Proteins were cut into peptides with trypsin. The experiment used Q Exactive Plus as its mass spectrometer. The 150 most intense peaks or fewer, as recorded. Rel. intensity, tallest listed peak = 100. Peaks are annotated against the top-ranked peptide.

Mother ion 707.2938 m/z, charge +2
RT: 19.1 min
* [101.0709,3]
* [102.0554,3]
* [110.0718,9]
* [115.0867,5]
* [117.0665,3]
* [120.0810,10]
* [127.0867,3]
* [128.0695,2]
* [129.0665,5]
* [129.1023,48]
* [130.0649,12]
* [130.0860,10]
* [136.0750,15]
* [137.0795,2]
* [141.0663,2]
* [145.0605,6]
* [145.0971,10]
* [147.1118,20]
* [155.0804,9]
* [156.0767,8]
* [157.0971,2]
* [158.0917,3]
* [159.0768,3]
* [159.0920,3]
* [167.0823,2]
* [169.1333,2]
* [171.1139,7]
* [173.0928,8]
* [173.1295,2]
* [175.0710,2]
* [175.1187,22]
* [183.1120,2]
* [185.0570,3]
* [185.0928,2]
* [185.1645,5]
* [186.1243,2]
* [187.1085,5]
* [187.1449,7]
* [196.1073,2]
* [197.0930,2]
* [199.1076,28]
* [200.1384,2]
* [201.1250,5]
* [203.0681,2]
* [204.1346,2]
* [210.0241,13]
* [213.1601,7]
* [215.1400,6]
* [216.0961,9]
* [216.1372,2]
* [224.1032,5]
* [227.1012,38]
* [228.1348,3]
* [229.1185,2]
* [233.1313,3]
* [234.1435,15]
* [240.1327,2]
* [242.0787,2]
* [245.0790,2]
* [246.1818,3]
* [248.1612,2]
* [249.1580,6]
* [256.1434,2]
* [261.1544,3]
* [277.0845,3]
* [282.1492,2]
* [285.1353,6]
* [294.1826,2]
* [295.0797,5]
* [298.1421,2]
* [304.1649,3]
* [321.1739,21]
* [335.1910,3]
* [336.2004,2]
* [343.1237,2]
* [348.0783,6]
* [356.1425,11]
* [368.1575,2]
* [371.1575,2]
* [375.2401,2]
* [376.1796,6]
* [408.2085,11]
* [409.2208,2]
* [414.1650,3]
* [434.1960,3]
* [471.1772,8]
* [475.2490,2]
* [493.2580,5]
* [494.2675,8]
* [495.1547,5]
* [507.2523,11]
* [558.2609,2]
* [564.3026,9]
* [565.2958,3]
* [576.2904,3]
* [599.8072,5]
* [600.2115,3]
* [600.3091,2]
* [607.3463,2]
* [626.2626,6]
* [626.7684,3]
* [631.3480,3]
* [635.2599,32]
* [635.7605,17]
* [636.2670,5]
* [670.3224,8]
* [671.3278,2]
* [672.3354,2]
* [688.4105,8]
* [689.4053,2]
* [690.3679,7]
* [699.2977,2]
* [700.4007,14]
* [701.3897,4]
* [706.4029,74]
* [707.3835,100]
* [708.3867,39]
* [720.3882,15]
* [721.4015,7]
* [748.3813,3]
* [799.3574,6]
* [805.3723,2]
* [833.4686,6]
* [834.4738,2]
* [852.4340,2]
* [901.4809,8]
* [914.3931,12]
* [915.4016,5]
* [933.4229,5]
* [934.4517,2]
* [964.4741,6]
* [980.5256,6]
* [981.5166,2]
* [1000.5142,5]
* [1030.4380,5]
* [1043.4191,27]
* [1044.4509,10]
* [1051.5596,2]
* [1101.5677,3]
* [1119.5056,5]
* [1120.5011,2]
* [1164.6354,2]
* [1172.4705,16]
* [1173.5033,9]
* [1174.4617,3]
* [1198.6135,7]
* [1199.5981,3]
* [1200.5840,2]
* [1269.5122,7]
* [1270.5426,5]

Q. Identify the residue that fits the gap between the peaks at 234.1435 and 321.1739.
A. gap=87.0304; residue=serine (S); residue mass=87.0320

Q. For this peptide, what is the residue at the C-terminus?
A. The residue is lysine (K).

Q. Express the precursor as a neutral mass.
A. 1412.573 Da. Working: subtract the proton mass 1.00728 from the m/z, then multiply by 2.

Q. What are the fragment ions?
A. y1 +K at 147.1118, y2 +S at 234.1435, y3 +S at 321.1739, y4 +W at 507.2523, y5 +Y at 670.3224, y6 +E at 799.3574, y7 +D at 914.3931, y8 +E at 1043.4191, y9 +E at 1172.4705, y10 +P at 1269.5122, y10++ at 635.2599, b2 +GS at 145.0605, b4 +PE at 371.1575, y1-H2O at 129.1023, y1-NH3 at 130.0860, y2-H2O at 216.1372, y10-H2O++ at 626.2626, b3-H2O at 224.1032, a2 at 117.0665, PEE internal at 356.1425, PEEDE internal at 600.2115, E immonium at 102.0554, Y immonium at 136.0750, W immonium at 159.0920, Y immonium M+1 at 137.0795, y10-H2O++ M+1 at 626.7684, y10++ M+1 at 635.7605, y10++ M+2 at 636.2670, y5 M+1 at 671.3278, y7 M+1 at 915.4016

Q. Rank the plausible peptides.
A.
* GSPEEDEYWSSK - near certain, 99%

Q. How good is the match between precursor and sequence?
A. Error in ppm: -0.1 (calculated m/z 707.2939).